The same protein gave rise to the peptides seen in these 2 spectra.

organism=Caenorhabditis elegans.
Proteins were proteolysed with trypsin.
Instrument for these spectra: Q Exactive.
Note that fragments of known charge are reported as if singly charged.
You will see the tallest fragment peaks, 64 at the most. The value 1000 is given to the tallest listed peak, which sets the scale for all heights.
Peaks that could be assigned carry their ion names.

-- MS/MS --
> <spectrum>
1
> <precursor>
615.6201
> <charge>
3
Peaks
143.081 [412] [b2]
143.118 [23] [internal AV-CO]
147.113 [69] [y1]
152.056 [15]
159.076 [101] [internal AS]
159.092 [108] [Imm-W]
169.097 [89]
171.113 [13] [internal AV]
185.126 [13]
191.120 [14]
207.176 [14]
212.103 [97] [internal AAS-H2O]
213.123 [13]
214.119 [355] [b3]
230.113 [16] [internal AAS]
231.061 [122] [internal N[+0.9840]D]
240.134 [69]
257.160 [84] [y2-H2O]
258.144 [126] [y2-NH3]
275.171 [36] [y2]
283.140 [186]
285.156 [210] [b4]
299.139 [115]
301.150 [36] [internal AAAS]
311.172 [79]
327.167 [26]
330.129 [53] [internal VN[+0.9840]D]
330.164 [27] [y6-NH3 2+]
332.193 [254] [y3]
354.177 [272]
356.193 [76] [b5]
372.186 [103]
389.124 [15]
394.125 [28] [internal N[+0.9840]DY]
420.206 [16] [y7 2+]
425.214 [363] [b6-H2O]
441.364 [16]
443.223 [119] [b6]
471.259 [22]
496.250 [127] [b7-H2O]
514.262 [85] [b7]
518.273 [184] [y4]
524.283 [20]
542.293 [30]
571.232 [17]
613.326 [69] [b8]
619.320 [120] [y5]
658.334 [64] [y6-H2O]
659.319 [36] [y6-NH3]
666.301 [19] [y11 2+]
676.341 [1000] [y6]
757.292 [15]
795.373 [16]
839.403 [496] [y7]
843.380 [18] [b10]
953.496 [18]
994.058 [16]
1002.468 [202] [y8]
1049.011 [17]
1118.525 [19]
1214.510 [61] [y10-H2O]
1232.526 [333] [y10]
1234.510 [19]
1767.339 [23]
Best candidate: AAAAASAVN[+0.9840]DYYGTWGQK
Certainty: almost certain

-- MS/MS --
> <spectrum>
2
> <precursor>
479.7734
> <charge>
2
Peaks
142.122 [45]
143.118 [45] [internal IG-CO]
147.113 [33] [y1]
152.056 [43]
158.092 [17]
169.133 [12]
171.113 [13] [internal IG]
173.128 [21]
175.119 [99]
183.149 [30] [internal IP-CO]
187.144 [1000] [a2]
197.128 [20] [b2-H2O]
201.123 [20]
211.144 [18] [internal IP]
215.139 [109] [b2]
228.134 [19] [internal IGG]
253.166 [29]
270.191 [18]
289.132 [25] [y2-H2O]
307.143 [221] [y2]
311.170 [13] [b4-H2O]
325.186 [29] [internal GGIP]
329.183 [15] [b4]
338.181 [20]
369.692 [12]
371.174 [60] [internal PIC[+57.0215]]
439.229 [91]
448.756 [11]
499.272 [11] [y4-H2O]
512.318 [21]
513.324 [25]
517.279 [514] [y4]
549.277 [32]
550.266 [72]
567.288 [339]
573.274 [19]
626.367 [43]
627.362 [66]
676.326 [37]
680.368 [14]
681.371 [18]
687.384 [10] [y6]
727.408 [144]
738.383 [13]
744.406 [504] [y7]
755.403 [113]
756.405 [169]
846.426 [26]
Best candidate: TIGGIPIC[+57.0215]K
Certainty: almost certain

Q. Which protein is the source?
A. C3H1-type domain-containing protein (CELE_Y53G8AR.9, Q9N3F7).

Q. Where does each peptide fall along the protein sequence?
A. TIGGIPICK (140-148), AAAAASAVNDYYGTWGQK (294-311).

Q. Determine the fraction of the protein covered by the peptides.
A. Sequence coverage is 9% (27 of 315 residues).